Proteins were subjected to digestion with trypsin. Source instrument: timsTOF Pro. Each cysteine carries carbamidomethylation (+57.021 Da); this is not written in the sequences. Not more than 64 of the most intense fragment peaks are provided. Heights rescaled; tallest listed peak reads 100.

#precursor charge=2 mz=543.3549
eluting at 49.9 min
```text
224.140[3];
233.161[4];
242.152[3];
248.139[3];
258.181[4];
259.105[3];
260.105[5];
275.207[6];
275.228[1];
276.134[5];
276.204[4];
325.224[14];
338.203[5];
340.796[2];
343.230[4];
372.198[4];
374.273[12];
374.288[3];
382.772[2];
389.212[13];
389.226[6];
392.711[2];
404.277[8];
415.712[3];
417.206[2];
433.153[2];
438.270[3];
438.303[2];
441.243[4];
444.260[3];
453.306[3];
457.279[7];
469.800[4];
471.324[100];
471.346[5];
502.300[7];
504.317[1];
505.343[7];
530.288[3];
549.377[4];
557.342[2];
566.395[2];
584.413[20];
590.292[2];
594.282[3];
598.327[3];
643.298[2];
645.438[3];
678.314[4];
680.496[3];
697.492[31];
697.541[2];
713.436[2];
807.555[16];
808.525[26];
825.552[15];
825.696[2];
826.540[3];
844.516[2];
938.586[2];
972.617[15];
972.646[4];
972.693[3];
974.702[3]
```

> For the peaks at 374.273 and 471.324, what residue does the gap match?
Observed 97.051, residue mass 97.053, matched to proline (P).

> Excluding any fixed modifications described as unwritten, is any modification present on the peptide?
No, there is none to report.

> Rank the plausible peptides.
IFQLLPVKK, 99%

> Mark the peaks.
275.207 y2, 374.273 y3, 471.324 y4, 584.413 y5, 697.492 y6, 825.552 y7, 972.617 y8, 389.212 b3, 502.300 b4, 258.181 y2-NH3, 808.525 y7-NH3, 233.161 a2, 248.139 int FQ-CO, 276.134 int FQ, 438.303 int LPVK

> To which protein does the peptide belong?
Alpha-2-macroglobulin-like (LOC116039002, A0A8C9XDN2, Sander lucioperca), residues 620 to 628; the same sequence is also encoded elsewhere (other genes: 1).

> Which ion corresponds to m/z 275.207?
m/z 275.207 is due to y2, that is, the last 2 residues (KK), charge 1+.

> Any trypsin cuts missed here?
The chain stayed uncut after K8, which makes 1.